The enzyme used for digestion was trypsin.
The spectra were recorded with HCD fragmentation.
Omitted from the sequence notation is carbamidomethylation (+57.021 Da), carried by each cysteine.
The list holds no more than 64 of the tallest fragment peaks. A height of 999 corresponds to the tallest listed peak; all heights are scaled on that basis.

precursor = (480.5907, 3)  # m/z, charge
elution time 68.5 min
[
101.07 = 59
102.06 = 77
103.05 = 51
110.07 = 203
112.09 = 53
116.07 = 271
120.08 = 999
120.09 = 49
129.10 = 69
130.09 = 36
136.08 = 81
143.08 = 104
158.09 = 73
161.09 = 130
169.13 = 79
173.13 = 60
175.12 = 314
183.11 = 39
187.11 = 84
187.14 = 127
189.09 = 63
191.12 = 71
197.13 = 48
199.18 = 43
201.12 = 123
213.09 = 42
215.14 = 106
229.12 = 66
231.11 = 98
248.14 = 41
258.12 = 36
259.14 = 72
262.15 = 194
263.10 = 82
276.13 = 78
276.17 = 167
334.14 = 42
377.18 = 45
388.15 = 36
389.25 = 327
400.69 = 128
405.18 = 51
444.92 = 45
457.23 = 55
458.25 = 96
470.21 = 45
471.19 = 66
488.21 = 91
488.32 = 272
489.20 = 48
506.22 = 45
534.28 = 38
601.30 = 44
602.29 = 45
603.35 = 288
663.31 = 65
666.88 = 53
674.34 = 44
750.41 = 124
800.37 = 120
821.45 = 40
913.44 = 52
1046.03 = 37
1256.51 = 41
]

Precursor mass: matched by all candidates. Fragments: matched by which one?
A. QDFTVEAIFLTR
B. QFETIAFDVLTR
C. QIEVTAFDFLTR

Result: B, QFETIAFDVLTR.

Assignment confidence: secure
Annotation:
a1: 101.07
imm(E): 102.06
imm(R-NH3): 112.09
imm(F): 120.08
y1-NH3: 158.09
y1: 175.12
TI-CO internal: 187.14
TI-H2O internal: 197.13
TI internal: 215.14
a2: 248.14
b2-H2O: 258.12
y2-NH3: 259.14
FD internal: 263.10
b2: 276.13
y2: 276.17
a3: 377.18
b3-NH3: 388.15
y3: 389.25
b3: 405.18
b4-H2O: 488.21
y4: 488.32
b4: 506.22
b5-H2O: 601.30
y5: 603.35
y6: 750.41
y7: 821.45